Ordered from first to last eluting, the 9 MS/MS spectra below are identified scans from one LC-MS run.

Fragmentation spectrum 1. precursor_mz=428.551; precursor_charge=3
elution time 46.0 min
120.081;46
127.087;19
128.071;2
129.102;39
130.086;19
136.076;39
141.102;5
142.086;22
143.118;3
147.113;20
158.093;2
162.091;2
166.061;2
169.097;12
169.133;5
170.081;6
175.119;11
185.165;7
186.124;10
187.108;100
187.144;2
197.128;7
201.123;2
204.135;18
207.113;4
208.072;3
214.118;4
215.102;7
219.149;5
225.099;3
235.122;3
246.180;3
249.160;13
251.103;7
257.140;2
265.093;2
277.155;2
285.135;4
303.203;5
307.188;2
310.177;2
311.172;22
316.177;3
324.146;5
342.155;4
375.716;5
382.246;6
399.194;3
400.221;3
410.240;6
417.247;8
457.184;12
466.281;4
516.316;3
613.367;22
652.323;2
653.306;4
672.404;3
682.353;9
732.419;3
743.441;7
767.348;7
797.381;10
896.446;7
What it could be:
#1 DVDGFHPVNVGK | 99%
Chemical formula: C57H86N16O18
Theoretical neutral mass: 1282.6306 Da
Protein match: Bifunctional protein FolD (folD, Q73RS2)
Protein's organism: Treponema denticola
Order not fixed by the main ion series: D1-V2, D3-F5
Interpreted peaks:
120.081;46 = imm F
127.087;19 = n/a
128.071;2 = n/a
129.102;39 = y1-H2O+
130.086;19 = y1-NH3+
136.076;39 = n/a
141.102;5 = n/a
142.086;22 = n/a
143.118;3 = n/a
147.113;20 = y1+
158.093;2 = n/a
162.091;2 = n/a
166.061;2 = n/a
169.097;12 = n/a
169.133;5 = internal-PV-CO
170.081;6 = n/a
175.119;11 = n/a
185.165;7 = n/a
186.124;10 = y2-H2O+
187.108;100 = a2+
187.144;2 = n/a
197.128;7 = internal-PV
201.123;2 = n/a
204.135;18 = y2+
207.113;4 = n/a
208.072;3 = n/a
214.118;4 = internal-VN
215.102;7 = b2+
219.149;5 = n/a
225.099;3 = n/a
235.122;3 = internal-HP
246.180;3 = n/a
249.160;13 = n/a
251.103;7 = n/a
257.140;2 = internal-FH-CO
265.093;2 = n/a
277.155;2 = n/a
285.135;4 = internal-FH
303.203;5 = y3+
307.188;2 = y6++
310.177;2 = n/a
311.172;22 = internal-PVN
316.177;3 = n/a
324.146;5 = n/a
342.155;4 = internal-GFH
375.716;5 = y7++
382.246;6 = n/a
399.194;3 = n/a
400.221;3 = y4-NH3+
410.240;6 = internal-PVNV
417.247;8 = y4+
457.184;12 = internal-DGFH
466.281;4 = n/a
516.316;3 = y5+
613.367;22 = y6+
652.323;2 = n/a
653.306;4 = n/a
672.404;3 = n/a
682.353;9 = n/a
732.419;3 = n/a
743.441;7 = n/a
767.348;7 = n/a
797.381;10 = n/a
896.446;7 = n/a
Probably mixed in: IYLVDSEKYR, charge 3, m/z 429.23; its peaks: y1+ at 175.12, b2+ at 277.16, y3+ at 466.28, y5+ at 682.35, y6+ at 797.38, y7+ at 896.45

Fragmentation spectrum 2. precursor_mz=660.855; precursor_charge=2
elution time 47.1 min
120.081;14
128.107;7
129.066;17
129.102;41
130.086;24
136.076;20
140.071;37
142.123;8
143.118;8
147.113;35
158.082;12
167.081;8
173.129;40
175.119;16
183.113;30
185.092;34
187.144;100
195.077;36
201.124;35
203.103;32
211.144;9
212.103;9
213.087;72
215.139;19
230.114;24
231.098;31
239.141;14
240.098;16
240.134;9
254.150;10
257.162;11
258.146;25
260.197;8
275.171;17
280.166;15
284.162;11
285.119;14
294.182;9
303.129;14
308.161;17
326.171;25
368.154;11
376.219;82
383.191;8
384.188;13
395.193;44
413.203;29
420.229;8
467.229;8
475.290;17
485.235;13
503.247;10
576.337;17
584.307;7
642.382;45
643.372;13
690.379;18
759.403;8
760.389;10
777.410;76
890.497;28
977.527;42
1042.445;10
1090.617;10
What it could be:
#1 ETLSLSNTVTQK | 99%
Chemical formula: C55H97N15O22
Theoretical neutral mass: 1319.6933 Da
Protein match: Methyl-accepting chemotaxis protein (TDE_0484, Q73QF9)
Protein's organism: Treponema denticola
Order not fixed by the main ion series: E1-T2
Interpreted peaks:
120.081;14 = n/a
128.107;7 = n/a
129.066;17 = n/a
129.102;41 = y1-H2O+
130.086;24 = y1-NH3+
136.076;20 = n/a
140.071;37 = n/a
142.123;8 = n/a
143.118;8 = n/a
147.113;35 = y1+
158.082;12 = n/a
167.081;8 = n/a
173.129;40 = internal-LS-CO
175.119;16 = n/a
183.113;30 = internal-LS-H2O
185.092;34 = n/a
187.144;100 = internal-TL-CO
195.077;36 = n/a
201.124;35 = internal-LS
203.103;32 = a2+
211.144;9 = n/a
212.103;9 = internal-TQ-H2O
213.087;72 = b2-H2O+
215.139;19 = internal-TL
230.114;24 = internal-TQ
231.098;31 = b2+
239.141;14 = n/a
240.098;16 = n/a
240.134;9 = n/a
254.150;10 = n/a
257.162;11 = y2-H2O+
258.146;25 = y2-NH3+
260.197;8 = n/a
275.171;17 = y2+
280.166;15 = n/a
284.162;11 = n/a
285.119;14 = internal-SNT-H2O
294.182;9 = n/a
303.129;14 = internal-SNT
308.161;17 = n/a
326.171;25 = b3-H2O+
368.154;11 = n/a
376.219;82 = y3+
383.191;8 = n/a
384.188;13 = n/a
395.193;44 = n/a
413.203;29 = b4-H2O+
420.229;8 = n/a
467.229;8 = n/a
475.290;17 = y4+
485.235;13 = n/a
503.247;10 = n/a
576.337;17 = y5+
584.307;7 = n/a
642.382;45 = n/a
643.372;13 = n/a
690.379;18 = y6+
759.403;8 = y7-H2O+
760.389;10 = y7-NH3+
777.410;76 = y7+
890.497;28 = y8+
977.527;42 = y9+
1042.445;10 = n/a
1090.617;10 = y10+

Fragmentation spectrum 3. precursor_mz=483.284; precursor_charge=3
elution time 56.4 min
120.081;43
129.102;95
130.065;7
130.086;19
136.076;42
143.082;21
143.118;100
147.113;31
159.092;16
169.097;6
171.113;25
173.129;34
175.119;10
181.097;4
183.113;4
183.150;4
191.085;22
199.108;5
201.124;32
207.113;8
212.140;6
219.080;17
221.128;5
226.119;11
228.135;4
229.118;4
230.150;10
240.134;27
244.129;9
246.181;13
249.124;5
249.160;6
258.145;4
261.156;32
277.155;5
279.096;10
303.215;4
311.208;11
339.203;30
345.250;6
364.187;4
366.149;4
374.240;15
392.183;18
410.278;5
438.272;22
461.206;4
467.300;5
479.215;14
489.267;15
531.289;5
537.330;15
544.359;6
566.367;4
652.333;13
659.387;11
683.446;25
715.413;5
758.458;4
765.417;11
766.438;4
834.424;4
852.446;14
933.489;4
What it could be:
#1 AVSMFTKPAAVVVK | 99%
Chemical formula: C67H114N16O17S
Theoretical neutral mass: 1446.8269 Da
Protein match: Bifunctional purine biosynthesis protein PurH (purH, Q73LG8)
Protein's organism: Treponema denticola
Order not fixed by the main ion series: A1-V2, M4-K7, P8-A9, A10-V11
Interpreted peaks:
120.081;43 = imm F
129.102;95 = y1-H2O+
130.065;7 = n/a
130.086;19 = y1-NH3+
136.076;42 = n/a
143.082;21 = n/a
143.118;100 = a2+
147.113;31 = y1+
159.092;16 = n/a
169.097;6 = n/a
171.113;25 = b2+
173.129;34 = y3++
175.119;10 = n/a
181.097;4 = n/a
183.113;4 = n/a
183.150;4 = n/a
191.085;22 = n/a
199.108;5 = n/a
201.124;32 = n/a
207.113;8 = n/a
212.140;6 = n/a
219.080;17 = n/a
221.128;5 = n/a
226.119;11 = n/a
228.135;4 = n/a
229.118;4 = n/a
230.150;10 = a3+
240.134;27 = b3-H2O+
244.129;9 = n/a
246.181;13 = y2+
249.124;5 = n/a
249.160;6 = n/a
258.145;4 = b3+
261.156;32 = n/a
277.155;5 = n/a
279.096;10 = n/a
303.215;4 = n/a
311.208;11 = n/a
339.203;30 = internal-PAAV
345.250;6 = y3+
364.187;4 = n/a
366.149;4 = internal-SMF
374.240;15 = n/a
392.183;18 = n/a
410.278;5 = n/a
438.272;22 = internal-PAAVV
461.206;4 = n/a
467.300;5 = n/a
479.215;14 = n/a
489.267;15 = n/a
531.289;5 = n/a
537.330;15 = n/a
544.359;6 = n/a
566.367;4 = n/a
652.333;13 = n/a
659.387;11 = n/a
683.446;25 = y7+
715.413;5 = n/a
758.458;4 = n/a
765.417;11 = n/a
766.438;4 = n/a
834.424;4 = n/a
852.446;14 = n/a
933.489;4 = b9+

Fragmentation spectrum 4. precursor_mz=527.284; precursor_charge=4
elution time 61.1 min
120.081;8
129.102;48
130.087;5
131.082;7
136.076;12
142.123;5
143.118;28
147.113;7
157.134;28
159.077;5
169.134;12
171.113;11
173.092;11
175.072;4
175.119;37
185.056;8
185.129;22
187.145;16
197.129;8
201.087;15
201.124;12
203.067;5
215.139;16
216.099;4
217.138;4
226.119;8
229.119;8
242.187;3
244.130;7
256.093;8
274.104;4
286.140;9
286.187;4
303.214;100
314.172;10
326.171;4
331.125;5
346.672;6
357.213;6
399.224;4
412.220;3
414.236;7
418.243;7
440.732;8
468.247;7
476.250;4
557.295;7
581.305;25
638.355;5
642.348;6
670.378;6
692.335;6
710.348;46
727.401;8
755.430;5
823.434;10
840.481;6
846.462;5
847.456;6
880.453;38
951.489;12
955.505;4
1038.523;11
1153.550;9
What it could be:
#1 IAEIKDIGLDSAGIEYDKR | 99%
Chemical formula: C92H152N24O32
Theoretical neutral mass: 2105.1004 Da
Protein match: Dihydrolipoyl dehydrogenase (lpdA, Q73M80)
Protein's organism: Treponema denticola
Order not fixed by the main ion series: I1-A2, I4-D6, I7-G8
Interpreted peaks:
120.081;8 = n/a
129.102;48 = n/a
130.087;5 = n/a
131.082;7 = internal-SA-CO
136.076;12 = imm Y
142.123;5 = n/a
143.118;28 = internal-IG-CO
147.113;7 = n/a
157.134;28 = a2+
159.077;5 = internal-SA
169.134;12 = n/a
171.113;11 = internal-IG
173.092;11 = internal-AE-CO
175.072;4 = internal-DS-CO
175.119;37 = y1+
185.056;8 = internal-DS-H2O
185.129;22 = b2+
187.145;16 = n/a
197.129;8 = n/a
201.087;15 = internal-AE
201.124;12 = internal-DI-CO
203.067;5 = internal-DS
215.139;16 = n/a
216.099;4 = internal-SAG
217.138;4 = n/a
226.119;8 = n/a
229.119;8 = internal-DI
242.187;3 = internal-IK
244.130;7 = internal-KD
256.093;8 = internal-DSA-H2O
274.104;4 = internal-DSA
286.140;9 = internal-DIG
286.187;4 = y2-NH3+
303.214;100 = y2+
314.172;10 = b3+
326.171;4 = n/a
331.125;5 = internal-DSAG
346.672;6 = y5-H2O++
357.213;6 = internal-IKD
399.224;4 = internal-DIGL
412.220;3 = y6++
414.236;7 = internal-KDIG
418.243;7 = y3+
440.732;8 = y7++
468.247;7 = n/a
476.250;4 = y8++
557.295;7 = n/a
581.305;25 = y4+
638.355;5 = n/a
642.348;6 = b13++
670.378;6 = b6+
692.335;6 = y5-H2O+
710.348;46 = y5+
727.401;8 = n/a
755.430;5 = n/a
823.434;10 = y6+
840.481;6 = b8+
846.462;5 = n/a
847.456;6 = n/a
880.453;38 = y7+
951.489;12 = y8+
955.505;4 = n/a
1038.523;11 = y9+
1153.550;9 = y10+

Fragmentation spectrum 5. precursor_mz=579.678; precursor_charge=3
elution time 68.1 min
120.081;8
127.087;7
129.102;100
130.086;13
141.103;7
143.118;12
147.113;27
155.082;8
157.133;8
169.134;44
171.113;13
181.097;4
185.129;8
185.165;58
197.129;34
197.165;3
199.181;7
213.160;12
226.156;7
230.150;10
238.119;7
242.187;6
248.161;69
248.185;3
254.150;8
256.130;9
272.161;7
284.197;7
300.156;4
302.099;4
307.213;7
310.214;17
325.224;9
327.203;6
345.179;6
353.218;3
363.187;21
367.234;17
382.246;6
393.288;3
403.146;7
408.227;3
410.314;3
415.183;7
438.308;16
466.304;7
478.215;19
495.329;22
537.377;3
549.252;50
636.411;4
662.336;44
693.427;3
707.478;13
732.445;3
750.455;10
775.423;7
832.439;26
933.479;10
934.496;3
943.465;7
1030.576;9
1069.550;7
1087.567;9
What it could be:
#1 VIKPVLGPTGLLADDTK | 99%
Chemical formula: C79H137N19O24
Theoretical neutral mass: 1736.0084 Da
Protein match: S-adenosylmethionine synthase (metK, Q73JR4)
Protein's organism: Treponema denticola
Order not fixed by the main ion series: V1-I2, K3-P4
Interpreted peaks:
120.081;8 = n/a
127.087;7 = internal-GP-CO
129.102;100 = y1-H2O+
130.086;13 = y1-NH3+
141.103;7 = n/a
143.118;12 = internal-LG-CO
147.113;27 = y1+
155.082;8 = internal-GP
157.133;8 = internal-LA-CO
169.134;44 = internal-PV-CO
171.113;13 = internal-LG
181.097;4 = n/a
185.129;8 = internal-LA
185.165;58 = a2+
197.129;34 = internal-PV
197.165;3 = n/a
199.181;7 = n/a
213.160;12 = b2+
226.156;7 = internal-KP
230.150;10 = y2-H2O+
238.119;7 = internal-GPT-H2O
242.187;6 = internal-IK
248.161;69 = y2+
248.185;3 = n/a
254.150;8 = internal-TGL-H2O
256.130;9 = internal-GPT
272.161;7 = internal-TGL
284.197;7 = internal-GLL
300.156;4 = internal-LAD
302.099;4 = internal-ADD
307.213;7 = n/a
310.214;17 = internal-PVL
325.224;9 = internal-KPV
327.203;6 = n/a
345.179;6 = y3-H2O+
353.218;3 = n/a
363.187;21 = y3+
367.234;17 = internal-PVLG
382.246;6 = n/a
393.288;3 = n/a
403.146;7 = internal-ADDT
408.227;3 = n/a
410.314;3 = a4+
415.183;7 = internal-LADD
438.308;16 = b4+
466.304;7 = n/a
478.215;19 = y4+
495.329;22 = n/a
537.377;3 = b5+
549.252;50 = y5+
636.411;4 = n/a
662.336;44 = y6+
693.427;3 = n/a
707.478;13 = b7+
732.445;3 = n/a
750.455;10 = n/a
775.423;7 = y7+
832.439;26 = y8+
933.479;10 = y9+
934.496;3 = n/a
943.465;7 = n/a
1030.576;9 = n/a
1069.550;7 = y11-H2O+
1087.567;9 = y11+

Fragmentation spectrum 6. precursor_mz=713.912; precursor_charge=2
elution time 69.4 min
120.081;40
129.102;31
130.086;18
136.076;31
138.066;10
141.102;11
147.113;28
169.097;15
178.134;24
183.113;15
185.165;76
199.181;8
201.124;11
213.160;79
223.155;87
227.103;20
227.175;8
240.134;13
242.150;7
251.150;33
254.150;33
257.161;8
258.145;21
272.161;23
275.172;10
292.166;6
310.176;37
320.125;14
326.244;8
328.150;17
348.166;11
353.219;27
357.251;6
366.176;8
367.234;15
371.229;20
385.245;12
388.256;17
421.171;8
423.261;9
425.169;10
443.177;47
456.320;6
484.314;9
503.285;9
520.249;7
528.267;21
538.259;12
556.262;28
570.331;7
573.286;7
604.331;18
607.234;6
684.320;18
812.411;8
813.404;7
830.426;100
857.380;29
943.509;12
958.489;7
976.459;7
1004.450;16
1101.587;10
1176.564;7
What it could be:
#1 VLLSAIPETDLQK | 99%
Chemical formula: C64H111N15O21
Theoretical neutral mass: 1425.8079 Da
Protein match: Oligopeptide/dipeptide ABC transporter, ATP-binding protein (TDE_1067, Q73NT5)
Protein's organism: Treponema denticola
Order not fixed by the main ion series: V1-L2, S4-A5, P7-E8
Interpreted peaks:
120.081;40 = n/a
129.102;31 = y1-H2O+
130.086;18 = y1-NH3+
136.076;31 = n/a
138.066;10 = n/a
141.102;11 = n/a
147.113;28 = y1+
169.097;15 = n/a
178.134;24 = n/a
183.113;15 = n/a
185.165;76 = a2+
199.181;8 = n/a
201.124;11 = n/a
213.160;79 = b2+
223.155;87 = n/a
227.103;20 = n/a
227.175;8 = n/a
240.134;13 = n/a
242.150;7 = n/a
251.150;33 = n/a
254.150;33 = internal-LSA-H2O
257.161;8 = y2-H2O+
258.145;21 = y2-NH3+
272.161;23 = internal-LSA
275.172;10 = y2+
292.166;6 = n/a
310.176;37 = n/a
320.125;14 = n/a
326.244;8 = b3+
328.150;17 = internal-PET
348.166;11 = n/a
353.219;27 = n/a
357.251;6 = n/a
366.176;8 = n/a
367.234;15 = n/a
371.229;20 = y3-NH3+
385.245;12 = internal-LLSA
388.256;17 = y3+
421.171;8 = n/a
423.261;9 = n/a
425.169;10 = n/a
443.177;47 = internal-PETD
456.320;6 = a5+
484.314;9 = b5+
503.285;9 = y4+
520.249;7 = n/a
528.267;21 = n/a
538.259;12 = n/a
556.262;28 = internal-PETDL
570.331;7 = n/a
573.286;7 = n/a
604.331;18 = y5+
607.234;6 = n/a
684.320;18 = internal-PETDLQ
812.411;8 = y7-H2O+
813.404;7 = y7-NH3+
830.426;100 = y7+
857.380;29 = n/a
943.509;12 = y8+
958.489;7 = n/a
976.459;7 = n/a
1004.450;16 = n/a
1101.587;10 = y10+
1176.564;7 = n/a
Probably mixed in: HIDATFGDFIYK, charge 2, m/z 713.85; its peaks: b2+ at 251.15, y2+ at 310.18, b3+ at 366.18, y3+ at 423.26, b5+ at 538.26, y4+ at 570.33, b8+ at 857.38, b9+ at 1004.45, y10+ at 1176.56

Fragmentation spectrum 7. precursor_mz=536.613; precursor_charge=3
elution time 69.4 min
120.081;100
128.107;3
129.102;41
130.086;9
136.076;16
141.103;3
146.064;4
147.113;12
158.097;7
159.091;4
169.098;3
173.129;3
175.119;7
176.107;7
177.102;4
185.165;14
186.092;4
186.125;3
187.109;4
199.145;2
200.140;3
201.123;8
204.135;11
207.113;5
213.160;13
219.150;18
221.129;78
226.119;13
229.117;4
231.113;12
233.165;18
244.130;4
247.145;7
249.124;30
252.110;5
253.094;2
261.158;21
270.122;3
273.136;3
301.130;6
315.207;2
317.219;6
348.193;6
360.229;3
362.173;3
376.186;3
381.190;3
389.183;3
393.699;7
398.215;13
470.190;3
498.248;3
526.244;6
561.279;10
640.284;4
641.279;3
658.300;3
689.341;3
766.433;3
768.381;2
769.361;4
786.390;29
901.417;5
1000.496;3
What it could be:
#1 TFVLFVDPQYHNK | 99%
Chemical formula: C77H110N18O20
Theoretical neutral mass: 1606.8144 Da
Protein match: N-acetyltransferase domain-containing protein (TDE_1481, Q73MM7)
Protein's organism: Treponema denticola
Order not fixed by the main ion series: T1-F2, L4-V6
Interpreted peaks:
120.081;100 = imm F
128.107;3 = n/a
129.102;41 = y1-H2O+
130.086;9 = y1-NH3+
136.076;16 = imm Y
141.103;3 = n/a
146.064;4 = n/a
147.113;12 = y1+
158.097;7 = n/a
159.091;4 = n/a
169.098;3 = n/a
173.129;3 = n/a
175.119;7 = n/a
176.107;7 = n/a
177.102;4 = n/a
185.165;14 = internal-VL-CO
186.092;4 = n/a
186.125;3 = n/a
187.109;4 = n/a
199.145;2 = n/a
200.140;3 = n/a
201.123;8 = n/a
204.135;11 = n/a
207.113;5 = n/a
213.160;13 = internal-VL
219.150;18 = internal-FV-CO
221.129;78 = a2+
226.119;13 = internal-PQ
229.117;4 = n/a
231.113;12 = b2-H2O+
233.165;18 = n/a
244.130;4 = y2-NH3+
247.145;7 = internal-FV
249.124;30 = b2+
252.110;5 = internal-HN
253.094;2 = n/a
261.158;21 = y2+
270.122;3 = n/a
273.136;3 = internal-YH-CO
301.130;6 = internal-YH
315.207;2 = n/a
317.219;6 = n/a
348.193;6 = b3+
360.229;3 = internal-FVL
362.173;3 = internal-FVD
376.186;3 = n/a
381.190;3 = y3-NH3+
389.183;3 = internal-PQY
393.699;7 = y6++
398.215;13 = y3+
470.190;3 = n/a
498.248;3 = n/a
526.244;6 = internal-PQYH
561.279;10 = y4+
640.284;4 = internal-PQYHN
641.279;3 = n/a
658.300;3 = n/a
689.341;3 = y5+
766.433;3 = n/a
768.381;2 = n/a
769.361;4 = y6-NH3+
786.390;29 = y6+
901.417;5 = y7+
1000.496;3 = n/a

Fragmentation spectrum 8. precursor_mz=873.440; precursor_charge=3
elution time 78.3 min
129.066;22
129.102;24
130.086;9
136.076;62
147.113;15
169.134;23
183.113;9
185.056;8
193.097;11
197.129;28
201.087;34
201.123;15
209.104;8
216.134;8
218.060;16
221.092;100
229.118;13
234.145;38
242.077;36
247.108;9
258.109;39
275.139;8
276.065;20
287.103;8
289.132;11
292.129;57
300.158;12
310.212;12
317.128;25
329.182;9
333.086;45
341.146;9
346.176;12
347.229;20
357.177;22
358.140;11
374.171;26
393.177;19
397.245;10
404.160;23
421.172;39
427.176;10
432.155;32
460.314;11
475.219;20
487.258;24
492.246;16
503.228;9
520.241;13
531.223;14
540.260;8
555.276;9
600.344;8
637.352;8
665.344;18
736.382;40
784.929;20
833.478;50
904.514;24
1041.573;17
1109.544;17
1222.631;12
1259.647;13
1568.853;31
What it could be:
#1 YGAEVVDC[Carbamidomethyl]GVPVLSMHAPFEILSK | 99%
Chemical formula: C118H184N28O35S2
Theoretical neutral mass: 2617.2920 Da
Protein match: M18 family aminopeptidase (TDE_2589, Q73K28)
Protein's organism: Treponema denticola
Order not fixed by the main ion series: Y1-G2, V6-V10, P11-L13, S14-M15, P18-E20
Interpreted peaks:
129.066;22 = n/a
129.102;24 = y1-H2O+
130.086;9 = y1-NH3+
136.076;62 = imm Y
147.113;15 = y1+
169.134;23 = n/a
183.113;9 = n/a
185.056;8 = n/a
193.097;11 = a2+
197.129;28 = n/a
201.087;34 = n/a
201.123;15 = n/a
209.104;8 = n/a
216.134;8 = y2-H2O+
218.060;16 = n/a
221.092;100 = b2+
229.118;13 = n/a
234.145;38 = y2+
242.077;36 = n/a
247.108;9 = n/a
258.109;39 = internal-GAE
275.139;8 = n/a
276.065;20 = n/a
287.103;8 = n/a
289.132;11 = n/a
292.129;57 = b3+
300.158;12 = internal-AEV
310.212;12 = internal-PVL
317.128;25 = internal-C[Carbamidomethyl]GV
329.182;9 = n/a
333.086;45 = internal-DC[Carbamidomethyl]G
341.146;9 = n/a
346.176;12 = n/a
347.229;20 = y3+
357.177;22 = internal-GAEV
358.140;11 = n/a
374.171;26 = internal-PFE
393.177;19 = a4+
397.245;10 = internal-PVLS
404.160;23 = n/a
421.172;39 = b4+
427.176;10 = internal-SMHA
432.155;32 = internal-VDC[Carbamidomethyl]G
460.314;11 = y4+
475.219;20 = n/a
487.258;24 = internal-PFEI
492.246;16 = a5+
503.228;9 = n/a
520.241;13 = b5+
531.223;14 = n/a
540.260;8 = n/a
555.276;9 = n/a
600.344;8 = n/a
637.352;8 = n/a
665.344;18 = internal-PVLSMH
736.382;40 = n/a
784.929;20 = y14++
833.478;50 = y7+
904.514;24 = y8+
1041.573;17 = y9+
1109.544;17 = n/a
1222.631;12 = n/a
1259.647;13 = y11+
1568.853;31 = y14+

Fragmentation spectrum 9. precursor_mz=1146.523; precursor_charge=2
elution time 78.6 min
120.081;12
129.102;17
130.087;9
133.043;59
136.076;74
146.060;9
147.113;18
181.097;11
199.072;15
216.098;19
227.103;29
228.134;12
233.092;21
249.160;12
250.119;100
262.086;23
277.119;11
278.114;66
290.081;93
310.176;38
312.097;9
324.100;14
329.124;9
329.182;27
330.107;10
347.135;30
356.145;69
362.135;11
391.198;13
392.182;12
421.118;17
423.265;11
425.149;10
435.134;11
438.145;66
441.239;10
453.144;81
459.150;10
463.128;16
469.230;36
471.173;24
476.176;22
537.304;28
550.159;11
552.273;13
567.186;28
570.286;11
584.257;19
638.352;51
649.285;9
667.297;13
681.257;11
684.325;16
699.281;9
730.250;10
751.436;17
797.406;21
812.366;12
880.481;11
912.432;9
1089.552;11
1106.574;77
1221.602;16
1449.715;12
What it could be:
#1 NYC[Carbamidomethyl]EYLDLDPEEITNLYK | 99%
Chemical formula: C102H150N22O36S
Theoretical neutral mass: 2291.0304 Da
Protein match: HTH cro/C1-type domain-containing protein (TDE_2608, Q73JG7)
Protein's organism: Treponema denticola
Order not fixed by the main ion series: N1-Y2, D7-L8, P10-E11
Interpreted peaks:
120.081;12 = n/a
129.102;17 = y1-H2O+
130.087;9 = y1-NH3+
133.043;59 = imm C(cam)
136.076;74 = imm Y
146.060;9 = n/a
147.113;18 = y1+
181.097;11 = n/a
199.072;15 = n/a
216.098;19 = internal-TN
227.103;29 = internal-PE
228.134;12 = internal-NL
233.092;21 = n/a
249.160;12 = n/a
250.119;100 = a2+
262.086;23 = internal-C[Carbamidomethyl]E-CO
277.119;11 = n/a
278.114;66 = b2+
290.081;93 = internal-C[Carbamidomethyl]E
310.176;38 = y2+
312.097;9 = n/a
324.100;14 = internal-YC[Carbamidomethyl]
329.124;9 = n/a
329.182;27 = internal-ITN
330.107;10 = n/a
347.135;30 = n/a
356.145;69 = internal-PEE
362.135;11 = n/a
391.198;13 = internal-NLY
392.182;12 = internal-YLD
421.118;17 = b3-NH3+
423.265;11 = y3+
425.149;10 = n/a
435.134;11 = internal-YC[Carbamidomethyl]E-H2O
438.145;66 = b3+
441.239;10 = n/a
453.144;81 = internal-YC[Carbamidomethyl]E
459.150;10 = n/a
463.128;16 = n/a
469.230;36 = internal-PEEI
471.173;24 = internal-DPEE
476.176;22 = n/a
537.304;28 = y4+
550.159;11 = b4-NH3+
552.273;13 = n/a
567.186;28 = b4+
570.286;11 = n/a
584.257;19 = n/a
638.352;51 = y5+
649.285;9 = n/a
667.297;13 = n/a
681.257;11 = n/a
684.325;16 = internal-PEEITN
699.281;9 = n/a
730.250;10 = b5+
751.436;17 = y6+
797.406;21 = n/a
812.366;12 = n/a
880.481;11 = y7+
912.432;9 = n/a
1089.552;11 = y9-NH3+
1106.574;77 = y9+
1221.602;16 = y10+
1449.715;12 = y12+

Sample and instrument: Sample origin: Treponema denticola ATCC 35405. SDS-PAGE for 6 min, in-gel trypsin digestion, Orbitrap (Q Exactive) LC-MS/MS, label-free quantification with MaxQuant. Conditions of this sample: strain: ATCC 35405. The protease here was trypsin. Mass spectrometer Q Exactive, fragmentation HCD.